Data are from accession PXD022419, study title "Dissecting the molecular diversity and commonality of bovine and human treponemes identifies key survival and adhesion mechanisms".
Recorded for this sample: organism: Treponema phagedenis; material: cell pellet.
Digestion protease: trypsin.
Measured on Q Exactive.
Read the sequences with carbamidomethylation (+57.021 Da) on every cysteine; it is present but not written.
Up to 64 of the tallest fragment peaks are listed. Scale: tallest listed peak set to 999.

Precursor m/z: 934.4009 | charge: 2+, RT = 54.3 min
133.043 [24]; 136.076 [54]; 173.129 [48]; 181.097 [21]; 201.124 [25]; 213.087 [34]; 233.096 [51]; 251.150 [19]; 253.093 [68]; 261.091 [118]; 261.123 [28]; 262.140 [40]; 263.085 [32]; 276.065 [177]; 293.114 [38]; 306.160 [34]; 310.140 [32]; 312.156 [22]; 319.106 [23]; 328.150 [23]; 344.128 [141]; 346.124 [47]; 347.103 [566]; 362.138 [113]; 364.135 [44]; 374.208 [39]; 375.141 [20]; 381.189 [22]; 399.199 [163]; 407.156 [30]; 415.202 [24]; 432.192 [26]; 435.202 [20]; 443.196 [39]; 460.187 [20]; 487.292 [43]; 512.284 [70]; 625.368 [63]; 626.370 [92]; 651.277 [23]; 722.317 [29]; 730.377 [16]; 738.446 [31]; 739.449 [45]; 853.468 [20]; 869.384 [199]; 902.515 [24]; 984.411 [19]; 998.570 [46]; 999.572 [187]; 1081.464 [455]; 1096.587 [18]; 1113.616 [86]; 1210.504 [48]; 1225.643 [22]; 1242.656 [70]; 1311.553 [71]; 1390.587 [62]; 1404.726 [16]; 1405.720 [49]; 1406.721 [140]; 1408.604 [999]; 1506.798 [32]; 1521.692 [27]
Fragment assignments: 133.043 = a1; 213.087 = internal PD; 276.065 = b2; 306.160 = y2; 310.140 = internal PTE-H2O; 319.106 = a3; 328.150 = internal PTE; 346.124 = internal SEE; 347.103 = b3; 432.192 = a4; 435.202 = y3; 460.187 = b4; 651.277 = y5; 722.317 = y6; 869.384 = y7; 984.411 = y8; 1081.464 = y9; 1210.504 = y10; 1311.553 = y11; 1390.587 = y12-H2O; 1408.604 = y12; 1521.692 = y13
Candidate peptides:
  CDALPTEPDFASEEMR (confidence 99%)
Modified residues: only the fixed ones
Calculated monoisotopic mass: 1866.7764 Da
Matched intensity: 57%
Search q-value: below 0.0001
Measured neutral mass: 1866.787 Da
Probable co-eluting peptide: METVYENPYILIHDK (2+), giving 261.091 = b2; 262.140 = y2; 362.138 = b3; 399.199 = y3; 512.284 = y4; 625.368 = y5; 998.570 = y8; 1404.726 = y11